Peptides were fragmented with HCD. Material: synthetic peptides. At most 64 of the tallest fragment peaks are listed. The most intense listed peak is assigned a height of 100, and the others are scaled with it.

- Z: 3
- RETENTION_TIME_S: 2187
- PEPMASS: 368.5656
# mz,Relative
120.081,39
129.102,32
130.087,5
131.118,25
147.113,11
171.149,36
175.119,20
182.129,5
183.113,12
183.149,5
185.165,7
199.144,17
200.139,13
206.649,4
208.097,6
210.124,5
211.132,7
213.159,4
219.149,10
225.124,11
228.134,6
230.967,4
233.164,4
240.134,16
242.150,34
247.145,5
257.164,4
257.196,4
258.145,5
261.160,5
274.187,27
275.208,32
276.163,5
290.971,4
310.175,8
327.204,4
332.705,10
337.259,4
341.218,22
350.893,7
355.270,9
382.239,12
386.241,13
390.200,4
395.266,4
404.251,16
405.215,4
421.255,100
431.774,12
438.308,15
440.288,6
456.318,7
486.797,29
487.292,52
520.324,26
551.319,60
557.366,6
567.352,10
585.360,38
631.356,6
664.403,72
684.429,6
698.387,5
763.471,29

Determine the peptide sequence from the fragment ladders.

Since the precursor at m/z 368.5656 has charge 3+, its neutral mass is 1102.675 Da.

With water plus a proton (19.018) as the starting point, the y ladder from the C-terminus reads:
y1 147.113: +128.095 = K
y2 275.208: +128.095 = K
y3 404.251: +129.043 = E
y4 551.319: +147.068 = F
y5 664.403: +113.084 = L/I
y6 763.471: +99.068 = V
Beyond the last y ion, up to the whole peptide (MH+): 340.21 = an unassigned stretch

b series read N-terminus first; origin at a proton (1.007):
b2 242.150: +241.143 = a mass that would fit L/I + Q
b3 341.218: +99.068 = V
b4 440.288: +99.070 = V

The steps fix [gap 241.143]VVLFEKK, where a mass stands for residues that they leave open. Leu and Ile weigh the same, so both are written L.

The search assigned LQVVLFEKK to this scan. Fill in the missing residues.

241.143: LQ, 241.143 by calculation
Total: 1102.675 Da calculated, 1102.675 Da from the precursor.

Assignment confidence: 99%
Identified fragments:
ion	m/z
y1	147.11
y2	275.21
y3	404.25
y4	551.32
y4^2+	276.16
y5	664.40
y5^2+	332.71
y6	763.47
y6^2+	382.24
y7^2+	431.77
b2	242.15
b3	341.22
b4	440.29
y1-H2O	129.10
y1-NH3	130.09
y2-H2O	257.20
y3-H2O	386.24
y8-H2O^2+	486.80
y8-NH3^2+	487.29
b2-NH3	225.12
internal-VV-CO	171.15
internal-VL-CO	185.17
internal-VV	199.14
internal-QV-CO	200.14
internal-VL	213.16
internal-QV	228.13
internal-LF-CO	233.16
internal-EK-H2O	240.13
internal-EK	258.15
internal-LF	261.16
internal-QVV	327.20
internal-LFE	390.20
internal-FEK	405.22
F immonium	120.08